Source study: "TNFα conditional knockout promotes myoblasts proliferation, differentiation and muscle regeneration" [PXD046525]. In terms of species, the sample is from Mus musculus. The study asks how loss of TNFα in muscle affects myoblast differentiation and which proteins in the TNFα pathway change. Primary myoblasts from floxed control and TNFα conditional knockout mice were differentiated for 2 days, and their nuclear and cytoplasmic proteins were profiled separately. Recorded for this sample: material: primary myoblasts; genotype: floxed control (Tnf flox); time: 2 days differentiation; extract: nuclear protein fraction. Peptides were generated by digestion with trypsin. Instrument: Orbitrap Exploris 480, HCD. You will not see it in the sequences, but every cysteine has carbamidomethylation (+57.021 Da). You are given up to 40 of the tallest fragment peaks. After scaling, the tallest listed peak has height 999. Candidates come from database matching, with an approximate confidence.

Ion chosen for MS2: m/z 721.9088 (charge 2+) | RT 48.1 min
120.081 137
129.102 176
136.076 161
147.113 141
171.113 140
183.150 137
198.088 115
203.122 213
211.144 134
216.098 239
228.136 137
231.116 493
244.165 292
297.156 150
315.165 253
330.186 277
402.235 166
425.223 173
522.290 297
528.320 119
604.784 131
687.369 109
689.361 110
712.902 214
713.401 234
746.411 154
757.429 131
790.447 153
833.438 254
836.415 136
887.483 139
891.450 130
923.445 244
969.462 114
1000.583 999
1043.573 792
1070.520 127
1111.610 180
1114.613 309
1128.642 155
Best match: QSVQPLYVNVAPK (prob. 0.99)
Elemental formula: C66H107N17O19
Calculated mass: 1441.7929 Da
Cleavages seen: 6 of 12
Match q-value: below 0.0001
Protein: Vascular cell adhesion protein 1 (Vcam1, P29533)
Fragment assignments: 147.113: y1, 244.165: y2, 790.447: y7, 1000.583: y9, 1128.642: y10, 216.098: b2, 315.165: b3, 129.102: y1-H2O, 1111.610: y10-NH3, 198.088: b2-H2O, 297.156: b3-H2O, 712.902: prec-H2O(2+), 171.113: int VA, 183.150: int PL-CO, 211.144: int PL, 228.136: int VQ, 136.076: imm(Y), 713.401: prec-H2O(2+)+i